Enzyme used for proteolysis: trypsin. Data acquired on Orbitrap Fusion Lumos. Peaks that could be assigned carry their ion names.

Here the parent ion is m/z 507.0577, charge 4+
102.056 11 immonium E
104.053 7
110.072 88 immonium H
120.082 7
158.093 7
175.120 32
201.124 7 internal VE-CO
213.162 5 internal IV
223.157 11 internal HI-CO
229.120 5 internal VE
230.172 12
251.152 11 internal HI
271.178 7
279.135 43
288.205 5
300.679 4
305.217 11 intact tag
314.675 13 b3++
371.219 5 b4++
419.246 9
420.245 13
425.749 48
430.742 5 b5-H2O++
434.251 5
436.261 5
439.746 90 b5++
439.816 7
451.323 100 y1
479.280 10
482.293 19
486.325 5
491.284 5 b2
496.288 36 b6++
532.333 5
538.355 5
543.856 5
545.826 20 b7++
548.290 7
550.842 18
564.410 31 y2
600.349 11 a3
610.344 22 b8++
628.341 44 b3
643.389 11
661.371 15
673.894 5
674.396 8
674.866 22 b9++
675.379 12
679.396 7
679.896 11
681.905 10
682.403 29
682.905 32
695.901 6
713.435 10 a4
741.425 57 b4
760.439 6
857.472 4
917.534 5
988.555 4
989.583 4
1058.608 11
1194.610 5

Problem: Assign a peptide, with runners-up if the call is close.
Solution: [TMTpro]-EGHIHIVEELLK[TMTpro]
Probability correct: 99%
Other contenders: -
Probable second peptide in the scan: [TMTpro]-RAAGVVLEMIR (3+, m/z 506.98): y1 175.120, y2 288.205, y3 419.246, y4 548.290, y5 661.371, y6 760.439, y10 1058.608